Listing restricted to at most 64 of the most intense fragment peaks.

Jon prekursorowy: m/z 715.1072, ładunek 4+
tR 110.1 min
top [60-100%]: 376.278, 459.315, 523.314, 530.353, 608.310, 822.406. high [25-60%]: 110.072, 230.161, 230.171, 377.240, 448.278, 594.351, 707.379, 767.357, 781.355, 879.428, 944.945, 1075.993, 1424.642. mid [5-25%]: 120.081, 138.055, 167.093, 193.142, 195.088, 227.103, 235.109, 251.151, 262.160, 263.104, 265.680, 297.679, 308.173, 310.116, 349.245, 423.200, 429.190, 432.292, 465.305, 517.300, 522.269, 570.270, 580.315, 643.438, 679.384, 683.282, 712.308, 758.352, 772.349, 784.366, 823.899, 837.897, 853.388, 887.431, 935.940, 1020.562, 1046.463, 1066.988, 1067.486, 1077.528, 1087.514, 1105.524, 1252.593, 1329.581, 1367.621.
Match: [TMT6plex]-FAC[Carbamidomethyl]VDGPEFDGHLVDFDLAM[Oxidation]K[TMT6plex]
P(correct): 0.99
Next best: none found
Modified residues: a TMT 6/10/11-plex tag on the N-terminus, carbamidomethylation on C3, oxidation on M20 and a TMT 6/10/11-plex tag on K21
Monoisotopic mass: 2856.3868 Da
Error: +4.5 ppm
Cleavages seen: 18 of 20
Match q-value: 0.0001
Species: Desulfitobacterium hafniense
Precursor neutral mass: 2856.400 Da
Stretches of unproven order: P7-E8, F16-D17
Peak identities: H immonium 110.072, F immonium 120.081, int. GH-CO 167.093, int. GH 195.088, int. PE 227.103, y(2)-CH4SO++ 230.161, whole tag 230.171, int. FD-CO 235.109, int. HL 251.151, y(2)++ 262.160, int. FD 263.104, y(3)-CH4SO++ 265.680, y(3)++ 297.679, int. GHL 308.173, int. DGH 310.116, a(1) 349.245, y(1) 376.278, b(1) 377.240, int. DGHL 423.200, b(2) 448.278, y(2)-CH4SO 459.315, y(2) 523.314, y(3)-CH4SO 530.353, a(3) 580.315, y(3) 594.351, b(3) 608.310, y(4)-CH4SO 643.438, a(4) 679.384, int. PEFDGH 683.282, b(4) 707.379, b(12)-H2O++ 772.349, b(12)++ 781.355, b(5) 822.406, b(13)++ 837.897, b(6) 879.428, b(14)++ 887.431, b(15)-H2O++ 935.940, b(15)++ 944.945, y(7)-CH4SO 1020.562, b(17)-H2O++ 1066.988, b(17)-H2O++ iso1 1067.486, b(17)++ 1075.993, a(8) 1077.528, b(8)-H2O 1087.514, b(8) 1105.524, b(9) 1252.593, b(10) 1367.621, b(11) 1424.642

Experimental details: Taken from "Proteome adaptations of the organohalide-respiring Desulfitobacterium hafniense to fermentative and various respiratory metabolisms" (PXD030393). The sample comes from Desulfitobacterium hafniense DCB-2. Sample conditions: strain: DCB-2; material: cells; extract: OFF-Gel peptide fraction; fraction: 01. Digestion of the proteins employed trypsin. Spectra from Orbitrap Fusion Lumos, fragmentation method HCD.